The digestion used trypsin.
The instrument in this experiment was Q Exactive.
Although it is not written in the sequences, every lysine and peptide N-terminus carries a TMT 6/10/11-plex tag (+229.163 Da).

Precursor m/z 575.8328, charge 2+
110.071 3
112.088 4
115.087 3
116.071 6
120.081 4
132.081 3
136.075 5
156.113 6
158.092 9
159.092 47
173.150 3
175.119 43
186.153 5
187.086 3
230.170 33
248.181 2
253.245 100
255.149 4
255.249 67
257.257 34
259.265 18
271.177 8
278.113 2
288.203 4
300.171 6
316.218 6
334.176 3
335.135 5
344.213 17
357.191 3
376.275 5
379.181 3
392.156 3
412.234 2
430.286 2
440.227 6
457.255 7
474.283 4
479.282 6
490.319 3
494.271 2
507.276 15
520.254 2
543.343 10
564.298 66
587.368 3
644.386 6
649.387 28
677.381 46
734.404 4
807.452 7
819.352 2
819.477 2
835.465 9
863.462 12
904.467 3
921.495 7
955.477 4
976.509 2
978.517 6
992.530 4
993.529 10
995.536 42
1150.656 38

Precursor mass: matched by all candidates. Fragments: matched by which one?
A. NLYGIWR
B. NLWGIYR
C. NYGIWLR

Answer C: NYGIWLR. In terms of matched b and y ions, the counts are 5 for A, 3 for B and 11 for C.

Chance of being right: 99%
Annotated peaks: immonium R-NH3 (112.088) | immonium Y (136.075) | y1-NH3 (158.092) | immonium W (159.092) | y1 (175.119) | tag ion (230.170) | y2-NH3 (271.177) | y2 (288.203) | a1 (316.218) | internal-YGI (334.176) | b1 (344.213) | internal-GIW (357.191) | y3-NH3 (457.255) | y3 (474.283) | a2 (479.282) | b2 (507.276) | internal-YGIW (520.254) | b3 (564.298) | y4 (587.368) | y5 (644.386) | a4 (649.387) | b4 (677.381) | y6 (807.452) | a5 (835.465) | b5 (863.462) | prec (1150.656)